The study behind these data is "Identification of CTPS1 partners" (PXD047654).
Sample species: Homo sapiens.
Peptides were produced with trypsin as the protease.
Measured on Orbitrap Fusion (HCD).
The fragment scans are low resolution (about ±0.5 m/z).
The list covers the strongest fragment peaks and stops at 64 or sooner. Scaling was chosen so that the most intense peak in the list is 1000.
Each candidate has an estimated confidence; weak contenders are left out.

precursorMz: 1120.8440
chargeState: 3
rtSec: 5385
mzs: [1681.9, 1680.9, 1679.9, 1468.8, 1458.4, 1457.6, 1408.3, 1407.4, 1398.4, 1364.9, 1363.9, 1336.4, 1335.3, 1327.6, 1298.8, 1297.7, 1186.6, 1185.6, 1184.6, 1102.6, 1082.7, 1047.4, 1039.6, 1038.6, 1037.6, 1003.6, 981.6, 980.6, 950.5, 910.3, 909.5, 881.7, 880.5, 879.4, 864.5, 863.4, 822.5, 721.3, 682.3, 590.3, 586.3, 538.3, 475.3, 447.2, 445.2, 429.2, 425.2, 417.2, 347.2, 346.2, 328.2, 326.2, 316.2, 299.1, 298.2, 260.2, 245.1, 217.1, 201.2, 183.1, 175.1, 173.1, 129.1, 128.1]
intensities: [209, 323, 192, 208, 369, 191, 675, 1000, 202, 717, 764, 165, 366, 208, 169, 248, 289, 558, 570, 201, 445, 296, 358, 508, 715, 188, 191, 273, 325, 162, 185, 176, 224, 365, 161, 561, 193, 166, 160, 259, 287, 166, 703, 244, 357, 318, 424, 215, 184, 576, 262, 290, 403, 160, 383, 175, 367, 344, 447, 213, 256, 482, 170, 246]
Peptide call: none found